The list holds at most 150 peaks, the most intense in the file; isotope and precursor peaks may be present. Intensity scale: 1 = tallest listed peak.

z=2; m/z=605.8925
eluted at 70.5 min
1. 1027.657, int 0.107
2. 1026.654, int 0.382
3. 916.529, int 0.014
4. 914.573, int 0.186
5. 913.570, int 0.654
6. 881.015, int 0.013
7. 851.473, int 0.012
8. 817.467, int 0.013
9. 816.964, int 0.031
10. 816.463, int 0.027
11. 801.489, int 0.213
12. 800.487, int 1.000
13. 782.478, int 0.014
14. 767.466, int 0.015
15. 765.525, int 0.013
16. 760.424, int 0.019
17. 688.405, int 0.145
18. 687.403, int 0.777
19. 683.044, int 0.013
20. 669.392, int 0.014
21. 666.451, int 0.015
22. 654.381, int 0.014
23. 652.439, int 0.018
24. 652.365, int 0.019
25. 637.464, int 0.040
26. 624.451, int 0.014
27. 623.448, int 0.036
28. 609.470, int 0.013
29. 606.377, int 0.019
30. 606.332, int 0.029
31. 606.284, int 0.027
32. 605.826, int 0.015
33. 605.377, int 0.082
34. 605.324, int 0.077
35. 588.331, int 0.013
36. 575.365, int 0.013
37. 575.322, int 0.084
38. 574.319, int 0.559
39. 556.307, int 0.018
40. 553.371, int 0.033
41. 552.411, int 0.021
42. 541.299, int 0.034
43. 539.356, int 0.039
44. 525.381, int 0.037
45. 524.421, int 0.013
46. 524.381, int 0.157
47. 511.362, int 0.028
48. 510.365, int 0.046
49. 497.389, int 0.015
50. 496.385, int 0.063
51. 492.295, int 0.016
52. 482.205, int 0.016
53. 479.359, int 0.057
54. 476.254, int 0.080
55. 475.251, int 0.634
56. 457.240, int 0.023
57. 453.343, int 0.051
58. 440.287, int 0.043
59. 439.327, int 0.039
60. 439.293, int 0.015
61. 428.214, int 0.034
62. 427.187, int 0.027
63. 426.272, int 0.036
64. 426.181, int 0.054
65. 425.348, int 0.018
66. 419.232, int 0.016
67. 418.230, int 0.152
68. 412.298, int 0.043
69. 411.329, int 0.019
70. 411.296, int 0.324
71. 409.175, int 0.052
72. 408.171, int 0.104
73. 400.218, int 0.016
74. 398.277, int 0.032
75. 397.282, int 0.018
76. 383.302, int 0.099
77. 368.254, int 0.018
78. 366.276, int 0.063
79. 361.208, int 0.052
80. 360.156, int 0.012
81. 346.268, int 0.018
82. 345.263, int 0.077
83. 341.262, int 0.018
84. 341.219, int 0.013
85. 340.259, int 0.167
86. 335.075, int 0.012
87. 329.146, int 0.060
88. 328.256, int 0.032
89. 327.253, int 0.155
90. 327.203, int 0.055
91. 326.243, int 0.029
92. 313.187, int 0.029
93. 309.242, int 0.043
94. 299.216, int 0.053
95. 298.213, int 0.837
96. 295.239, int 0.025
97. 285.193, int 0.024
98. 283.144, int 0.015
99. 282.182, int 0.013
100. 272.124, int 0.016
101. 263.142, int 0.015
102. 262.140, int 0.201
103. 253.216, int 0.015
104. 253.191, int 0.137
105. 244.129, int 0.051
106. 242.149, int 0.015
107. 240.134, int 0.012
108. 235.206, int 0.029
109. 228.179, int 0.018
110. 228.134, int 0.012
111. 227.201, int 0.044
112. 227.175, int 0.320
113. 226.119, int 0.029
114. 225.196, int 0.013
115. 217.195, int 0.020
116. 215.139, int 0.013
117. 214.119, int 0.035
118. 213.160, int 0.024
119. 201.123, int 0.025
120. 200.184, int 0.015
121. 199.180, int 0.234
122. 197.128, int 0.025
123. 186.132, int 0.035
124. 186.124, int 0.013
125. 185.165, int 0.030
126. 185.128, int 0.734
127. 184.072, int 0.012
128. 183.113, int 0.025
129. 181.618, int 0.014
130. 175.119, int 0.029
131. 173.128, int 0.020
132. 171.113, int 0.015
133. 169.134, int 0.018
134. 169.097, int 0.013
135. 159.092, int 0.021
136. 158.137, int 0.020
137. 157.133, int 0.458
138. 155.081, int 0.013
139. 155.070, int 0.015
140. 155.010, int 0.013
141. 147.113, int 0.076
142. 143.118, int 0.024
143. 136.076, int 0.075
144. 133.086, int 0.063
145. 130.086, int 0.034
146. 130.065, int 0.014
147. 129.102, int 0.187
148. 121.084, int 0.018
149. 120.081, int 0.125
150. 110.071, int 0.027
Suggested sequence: ALLLLLVGGVDK (prob. 99%)
Mods: none; Monoisotopic mass: 1209.7697 Da; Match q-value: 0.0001; Protein: DNA replication licensing factor Mcm7 (Mcm7, Q9XYU0); Species: Drosophila melanogaster; Precursor neutral mass: 1209.770 Da; Residues the ladder does not order: A1-L2
What each peak is: 129.102 y(1)-H2O, 130.086 y(1)-NH3, 147.113 y(1), 157.133 a(2), 158.137 a(2) iso1, 185.128 b(2), 185.165 internal LV-CO, 186.132 b(2) iso1, 199.180 internal LL-CO, 200.184 internal LL-CO iso1, 213.160 internal LV, 214.119 internal VGG, 227.175 internal LL, 228.179 internal LL iso1, 244.129 y(2)-H2O, 262.140 y(2), 263.142 y(2) iso1, 272.124 internal GVD, 298.213 b(3), 299.216 b(3) iso1, 313.187 internal VGGV, 326.243 internal LLV, 327.203 internal LVGG, 329.146 internal GGVD, 340.259 internal LLL, 341.262 internal LLL iso1, 361.208 y(3), 383.302 a(4), 400.218 y(4)-H2O, 411.296 b(4), 412.298 b(4) iso1, 418.230 y(4), 419.232 y(4) iso1, 439.327 internal LLLV, 453.343 internal LLLL, 457.240 y(5)-H2O, 475.251 y(5), 476.254 y(5) iso1, 496.385 a(5), 497.389 a(5) iso1, 524.381 b(5), 525.381 b(5) iso1, 556.307 y(6)-H2O, 574.319 y(6), 575.322 y(6) iso1, 609.470 a(6), 637.464 b(6), 669.392 y(7)-H2O, 687.403 y(7), 688.405 y(7) iso1, 782.478 y(8)-H2O, 800.487 y(8), 801.489 y(8) iso1, 913.570 y(9), 914.573 y(9) iso1, 1026.654 y(10), 1027.657 y(10) iso1

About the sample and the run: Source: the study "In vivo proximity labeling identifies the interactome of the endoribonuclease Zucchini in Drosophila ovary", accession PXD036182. Organism of origin: Drosophila melanogaster. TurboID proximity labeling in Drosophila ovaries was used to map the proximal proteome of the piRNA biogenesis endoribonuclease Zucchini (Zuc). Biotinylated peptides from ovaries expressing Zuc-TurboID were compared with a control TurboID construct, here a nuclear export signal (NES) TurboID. Sample conditions: material: ovary; genotype: transgenic Zucchini-TurboID; treatment: bait: Zucchini-TurboID; extract: streptavidin-enriched biotinylated peptides. The enzyme used for digestion was trypsin. MS2 spectra: HCD, acquired on Orbitrap Eclipse.